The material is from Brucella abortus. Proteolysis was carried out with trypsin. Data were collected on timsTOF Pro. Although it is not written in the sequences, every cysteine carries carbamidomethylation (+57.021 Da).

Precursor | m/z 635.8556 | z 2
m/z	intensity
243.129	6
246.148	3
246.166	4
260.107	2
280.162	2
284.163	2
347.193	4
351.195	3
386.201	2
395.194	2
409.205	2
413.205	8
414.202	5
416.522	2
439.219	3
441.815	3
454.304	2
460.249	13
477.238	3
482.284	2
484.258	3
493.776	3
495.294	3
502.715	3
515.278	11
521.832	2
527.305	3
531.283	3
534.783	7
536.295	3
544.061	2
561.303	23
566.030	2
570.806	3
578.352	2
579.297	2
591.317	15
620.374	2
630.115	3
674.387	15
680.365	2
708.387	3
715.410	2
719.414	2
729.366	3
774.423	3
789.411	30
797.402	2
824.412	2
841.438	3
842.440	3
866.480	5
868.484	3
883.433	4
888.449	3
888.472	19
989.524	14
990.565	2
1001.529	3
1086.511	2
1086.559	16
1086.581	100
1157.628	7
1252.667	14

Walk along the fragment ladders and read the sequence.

The precursor appears at m/z 635.8556 with charge 2+; its neutral mass is 1269.697 Da.

Starting from water plus a proton (19.018), the y series reads from the C-terminus:
y? 460.249: +441.231 = an unassigned stretch
y? 561.303: +101.054 = T
y? 674.387: +113.084 = L/I
y? 789.411: +115.024 = D
y? 888.472: +99.061 = V
y? 989.524: +101.052 = T
y? 1086.581: +97.057 = P
y? 1157.628: +71.047 = A
Subtract the last y ion from the whole peptide (MH+): 113.08 = L/I

So far the sequence reads LAPTVDLT[441.231], with masses in place of the unread parts. L stands for leucine or isoleucine, which have the same mass.

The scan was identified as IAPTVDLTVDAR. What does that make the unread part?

441.231 = VDAR (calculated 441.234)
Its calculated mass is 1269.693 Da, and the precursor gives 1269.697.

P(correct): 99%
Assignments: 386.201 y7-18(2+) | 413.205 internal PTVD | 460.249 y4 | 534.783 y10-18(2+) | 561.303 y5 | 570.806 y11-17(2+) | 674.387 y6 | 789.411 y7 | 888.472 y8 | 989.524 y9 | 1086.581 y10 | 1157.628 y11
Likely co-fragmented peptide: EIYFKPFAEK, 2+, precursor 636.34. Ions: 347.193 y3 | 591.317 y5 | 719.414 y6 | 866.480 y7